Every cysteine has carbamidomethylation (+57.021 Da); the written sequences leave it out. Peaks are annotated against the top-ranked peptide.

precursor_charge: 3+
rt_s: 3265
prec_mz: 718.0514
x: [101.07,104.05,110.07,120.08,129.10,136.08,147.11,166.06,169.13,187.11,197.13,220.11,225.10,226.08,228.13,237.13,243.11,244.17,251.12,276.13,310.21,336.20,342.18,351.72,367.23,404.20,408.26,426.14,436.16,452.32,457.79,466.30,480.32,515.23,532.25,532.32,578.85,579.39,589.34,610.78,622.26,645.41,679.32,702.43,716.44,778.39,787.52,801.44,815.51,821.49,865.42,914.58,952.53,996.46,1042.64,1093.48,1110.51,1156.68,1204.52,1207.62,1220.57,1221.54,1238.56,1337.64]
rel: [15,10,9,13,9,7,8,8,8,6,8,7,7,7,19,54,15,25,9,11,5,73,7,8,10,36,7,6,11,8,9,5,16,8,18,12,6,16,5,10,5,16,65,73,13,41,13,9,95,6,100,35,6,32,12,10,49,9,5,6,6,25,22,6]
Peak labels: y(1) at 147.11; y(2) at 244.17; y(3) at 404.20; y(4) at 532.25; y(5) at 679.32; y(6) at 778.39; y(7) at 865.42; y(8) at 996.46; y(9) at 1110.51; y(10) at 1238.56; y(11) at 1337.64; b(2) at 237.13; b(3) at 336.20; b(5) at 532.32; b(6) at 645.41; b(7) at 702.43; b(7)++ at 351.72; b(8) at 815.51; b(8)++ at 408.26; b(9) at 914.58; b(9)++ at 457.79; b(10) at 1042.64; b(11) at 1156.68; b(11)++ at 578.85; y(1)-H2O at 129.10; y(4)-NH3 at 515.23; y(9)-NH3 at 1093.48; y(10)-NH3 at 1221.54; y(10)-H2O++ at 610.78; a(8) at 787.52; internal VP-CO at 169.13; internal SV at 187.11; internal VP at 197.13; internal VQ at 228.13; internal QN at 243.11; internal FQ at 276.13; internal PVL at 310.21; internal VQN at 342.18; internal PVLG at 367.23; internal FQC at 436.16; internal PVLGL at 480.32; internal PVLGLV at 579.39; imm. Q at 101.07; imm. M at 104.05; imm. H at 110.07; imm. F at 120.08
Top candidate: VHVPVLGLVQNMSVFQCPK, very high
Modifications: only the fixed ones | Elemental formula: C97H158N26O25S2 | Monoisotopic mass: 2151.1333 Da | Mass error: -0.4 ppm | Backbone bonds with an ion: 16 of 18 | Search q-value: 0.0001 | Organism: Homo sapiens | Measured neutral mass: 2151.132 Da

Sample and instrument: The sample was sourced from Homo sapiens. Proteins were proteolysed with trypsin. Peptides were fragmented with HCD and the spectra were recorded on Q Exactive.